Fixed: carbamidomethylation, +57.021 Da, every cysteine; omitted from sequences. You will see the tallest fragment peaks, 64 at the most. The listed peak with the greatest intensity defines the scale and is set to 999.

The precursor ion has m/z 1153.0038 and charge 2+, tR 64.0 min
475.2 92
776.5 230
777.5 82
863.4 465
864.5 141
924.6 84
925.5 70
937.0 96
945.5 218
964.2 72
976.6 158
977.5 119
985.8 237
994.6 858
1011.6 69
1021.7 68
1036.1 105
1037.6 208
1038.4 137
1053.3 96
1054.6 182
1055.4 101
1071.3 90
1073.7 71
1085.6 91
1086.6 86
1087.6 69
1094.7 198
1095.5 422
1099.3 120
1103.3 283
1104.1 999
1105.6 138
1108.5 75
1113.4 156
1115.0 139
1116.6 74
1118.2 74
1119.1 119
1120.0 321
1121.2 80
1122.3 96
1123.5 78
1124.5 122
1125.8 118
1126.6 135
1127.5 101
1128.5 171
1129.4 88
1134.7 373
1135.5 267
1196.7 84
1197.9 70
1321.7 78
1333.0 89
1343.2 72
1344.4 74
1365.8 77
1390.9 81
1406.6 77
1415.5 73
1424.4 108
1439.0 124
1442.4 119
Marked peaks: y4 (475.2) | y7 +STL (776.5) | y8 +S (863.4) | y9 +L (976.6) | y10 +E (1105.6) | y12 +SE (1321.7) | y18++ (994.6) | b10 (1071.3) | b13 +EEL (1442.4) | y13-H3PO4 (1390.9) | b10-H2O (1053.3) | b13-H3PO4 (1344.4) | b13-H2O (1424.4) | precursor-H3PO4++ (1104.1) | y7 iso1 (777.5) | y8 iso1 (864.5) | y9 iso1 (977.5)
Assignment: ETSPSSNNS[+79.9663]SEELSSTLQLSK
ID confidence: long shot, 35%
Runners-up: ETSPSS[+79.9663]NNSSEELSSTLQLSK (long shot, 30%); ETSPS[+79.9663]SNNSSEELSSTLQLSK (long shot, 25%); ETS[+79.9663]PSSNNSSEELSSTLQLSK (long shot, 10%)
These differ only in where the modification sits.
Organism: Mus musculus
Precursor neutral mass: 2303.993 Da

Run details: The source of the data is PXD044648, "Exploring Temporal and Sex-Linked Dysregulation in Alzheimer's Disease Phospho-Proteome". Biological source: Mus musculus. Protease used: trypsin. Fragmentation by CID; spectra measured on LTQ Orbitrap Elite. Fragment tolerance: 0.5 m/z.